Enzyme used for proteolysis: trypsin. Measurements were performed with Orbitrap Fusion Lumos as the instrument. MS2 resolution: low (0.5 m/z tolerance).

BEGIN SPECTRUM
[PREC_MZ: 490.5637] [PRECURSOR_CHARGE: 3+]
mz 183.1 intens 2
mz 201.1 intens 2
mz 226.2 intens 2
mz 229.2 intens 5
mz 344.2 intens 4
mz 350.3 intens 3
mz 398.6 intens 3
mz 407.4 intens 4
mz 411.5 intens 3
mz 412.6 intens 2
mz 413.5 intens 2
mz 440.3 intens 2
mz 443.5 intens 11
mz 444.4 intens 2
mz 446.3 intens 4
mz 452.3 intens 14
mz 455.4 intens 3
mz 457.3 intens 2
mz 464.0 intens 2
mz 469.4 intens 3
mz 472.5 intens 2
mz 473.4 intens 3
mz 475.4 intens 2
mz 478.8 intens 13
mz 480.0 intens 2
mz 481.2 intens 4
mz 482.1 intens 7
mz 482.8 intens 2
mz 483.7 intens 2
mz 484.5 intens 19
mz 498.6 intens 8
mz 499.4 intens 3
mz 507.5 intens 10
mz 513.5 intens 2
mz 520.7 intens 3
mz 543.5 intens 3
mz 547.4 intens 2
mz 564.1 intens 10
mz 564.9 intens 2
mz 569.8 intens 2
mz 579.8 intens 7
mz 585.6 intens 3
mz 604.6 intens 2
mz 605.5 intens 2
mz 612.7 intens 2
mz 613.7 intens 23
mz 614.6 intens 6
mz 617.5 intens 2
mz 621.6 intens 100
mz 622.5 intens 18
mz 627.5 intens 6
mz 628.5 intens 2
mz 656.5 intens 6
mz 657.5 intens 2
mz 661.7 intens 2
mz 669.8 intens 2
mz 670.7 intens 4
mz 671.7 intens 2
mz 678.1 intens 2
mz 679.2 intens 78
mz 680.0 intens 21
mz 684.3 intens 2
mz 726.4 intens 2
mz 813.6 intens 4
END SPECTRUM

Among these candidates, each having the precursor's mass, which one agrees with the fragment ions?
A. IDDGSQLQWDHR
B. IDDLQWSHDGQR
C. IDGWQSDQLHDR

Candidate B: IDDLQWSHDGQR.

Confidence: confident
Peak identities: [(229.2, "b2"), (344.2, "b3"), (350.3, "y6^2"), (443.5, "y7^2"), (484.5, "prec-H2O^3"), (507.5, "y8^2"), (564.1, "y9^2"), (621.6, "y10^2"), (679.2, "y11^2")]